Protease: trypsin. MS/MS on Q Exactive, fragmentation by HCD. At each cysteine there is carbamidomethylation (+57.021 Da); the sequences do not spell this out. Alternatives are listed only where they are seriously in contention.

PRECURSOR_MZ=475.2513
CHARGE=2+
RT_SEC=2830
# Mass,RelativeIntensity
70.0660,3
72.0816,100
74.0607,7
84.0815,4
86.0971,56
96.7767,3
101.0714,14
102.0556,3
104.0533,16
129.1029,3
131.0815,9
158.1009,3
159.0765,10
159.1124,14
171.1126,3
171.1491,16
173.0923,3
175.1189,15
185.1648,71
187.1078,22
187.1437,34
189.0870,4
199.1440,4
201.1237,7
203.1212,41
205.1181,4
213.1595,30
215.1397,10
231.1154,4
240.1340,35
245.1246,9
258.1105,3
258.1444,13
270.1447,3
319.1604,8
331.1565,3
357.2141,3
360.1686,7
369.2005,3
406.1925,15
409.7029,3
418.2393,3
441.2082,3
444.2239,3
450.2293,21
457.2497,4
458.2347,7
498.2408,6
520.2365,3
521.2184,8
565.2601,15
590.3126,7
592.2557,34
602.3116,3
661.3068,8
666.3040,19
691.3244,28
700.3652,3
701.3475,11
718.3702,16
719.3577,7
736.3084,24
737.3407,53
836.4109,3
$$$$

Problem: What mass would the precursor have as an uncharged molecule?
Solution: 948.488 Da, obtained as 2 × (m/z − 1.00728).

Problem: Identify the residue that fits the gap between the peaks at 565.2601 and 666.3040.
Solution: A difference of 101.0439 is observed; it matches threonine (T), residue mass 101.0477.

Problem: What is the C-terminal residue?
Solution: Residue: arginine (R).

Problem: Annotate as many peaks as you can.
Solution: y1 at 175.1189; y4 at 450.2293; y5 at 565.2601; y6 at 666.3040; y7 at 737.3407; y8 at 836.4109; b2 at 213.1595; y2-NH3 at 245.1246; y7-H2O^2 at 360.1686; y8-H2O^2 at 409.7029; a2 at 185.1648; internal VA at 171.1126; internal AT at 173.0923; internal ST at 189.0870; immonium V at 72.0816; immonium T at 74.0607; immonium L/I at 86.0971

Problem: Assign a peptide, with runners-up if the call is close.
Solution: LVATN[Deamidated]STSR [confident, 99%]

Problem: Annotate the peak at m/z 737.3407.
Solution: m/z 737.3407 is y7: the last 7 residues (ATNSTSR), charge 1+.